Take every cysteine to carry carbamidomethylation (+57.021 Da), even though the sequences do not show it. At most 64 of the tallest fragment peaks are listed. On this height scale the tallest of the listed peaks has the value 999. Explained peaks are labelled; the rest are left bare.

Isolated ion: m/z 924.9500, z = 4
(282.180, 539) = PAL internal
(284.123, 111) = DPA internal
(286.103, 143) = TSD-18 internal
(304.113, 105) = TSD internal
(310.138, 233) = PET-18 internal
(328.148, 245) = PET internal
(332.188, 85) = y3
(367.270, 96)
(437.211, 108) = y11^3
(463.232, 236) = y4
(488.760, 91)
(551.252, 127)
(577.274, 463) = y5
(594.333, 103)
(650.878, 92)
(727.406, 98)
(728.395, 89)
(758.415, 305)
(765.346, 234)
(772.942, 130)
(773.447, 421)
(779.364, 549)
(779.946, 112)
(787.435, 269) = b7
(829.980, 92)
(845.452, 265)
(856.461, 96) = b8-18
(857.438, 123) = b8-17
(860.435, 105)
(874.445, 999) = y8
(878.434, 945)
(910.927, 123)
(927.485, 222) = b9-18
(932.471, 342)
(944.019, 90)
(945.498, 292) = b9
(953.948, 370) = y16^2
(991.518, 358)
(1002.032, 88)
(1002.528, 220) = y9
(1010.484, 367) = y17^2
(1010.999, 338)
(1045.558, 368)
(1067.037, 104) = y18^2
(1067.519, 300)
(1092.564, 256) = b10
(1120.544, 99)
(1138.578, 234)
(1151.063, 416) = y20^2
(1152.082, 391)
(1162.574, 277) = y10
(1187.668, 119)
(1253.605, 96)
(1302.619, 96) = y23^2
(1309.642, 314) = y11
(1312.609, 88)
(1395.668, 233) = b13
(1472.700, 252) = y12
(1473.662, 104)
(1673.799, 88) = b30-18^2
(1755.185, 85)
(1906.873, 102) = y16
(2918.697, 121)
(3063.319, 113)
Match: AFKPETISAFTSDPALLSFAEYFCKPTVNMGQK selected as M+1 - 90%
PTMs: only the fixed ones
Elemental formula: C169H255N39O50S2
Matched intensity: 50%
Backbone bonds with an ion: 15 of 32
Protein: Anaphase-promoting complex subunit 1 (ANAPC1, Q9H1A4)
Residues: 1732-1764
Protein's organism: Homo sapiens
Neutral mass: 3695.771 Da (M+1 peak)

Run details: Origin (species): Homo sapiens. Sample details: material: cultured cells; fraction: HILIC fraction 14. Enzymatic digestion was performed using trypsin. The method of fragmentation was HCD.